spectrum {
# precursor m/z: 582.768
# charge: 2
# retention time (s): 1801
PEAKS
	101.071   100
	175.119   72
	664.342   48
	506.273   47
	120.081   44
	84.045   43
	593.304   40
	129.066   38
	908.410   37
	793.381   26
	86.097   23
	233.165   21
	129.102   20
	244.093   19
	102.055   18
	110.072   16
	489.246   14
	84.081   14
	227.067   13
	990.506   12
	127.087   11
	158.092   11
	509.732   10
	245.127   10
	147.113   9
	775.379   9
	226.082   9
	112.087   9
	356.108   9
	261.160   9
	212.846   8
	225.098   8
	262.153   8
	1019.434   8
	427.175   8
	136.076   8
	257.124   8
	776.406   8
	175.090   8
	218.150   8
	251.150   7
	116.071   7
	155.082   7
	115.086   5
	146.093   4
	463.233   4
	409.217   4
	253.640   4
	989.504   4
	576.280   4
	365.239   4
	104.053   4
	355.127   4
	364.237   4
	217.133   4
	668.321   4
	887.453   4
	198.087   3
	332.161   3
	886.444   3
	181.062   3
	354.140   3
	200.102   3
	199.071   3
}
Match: unknown
Precursor neutral mass: 1163.521 Da

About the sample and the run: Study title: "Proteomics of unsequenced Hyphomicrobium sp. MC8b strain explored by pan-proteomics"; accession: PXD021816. The biological material was derived from Hyphomicrobium sp. MC8b. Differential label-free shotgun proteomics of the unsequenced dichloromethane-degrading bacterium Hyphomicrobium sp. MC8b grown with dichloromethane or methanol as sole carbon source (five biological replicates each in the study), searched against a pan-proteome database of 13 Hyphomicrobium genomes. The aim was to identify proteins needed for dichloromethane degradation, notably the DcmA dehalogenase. Experimental condition: strain: MC8b; material: cells; medium: mineral minimal medium; time: exponential phase; genome: PRJEB40967. enzyme=trypsin. Instrument | Q Exactive HF.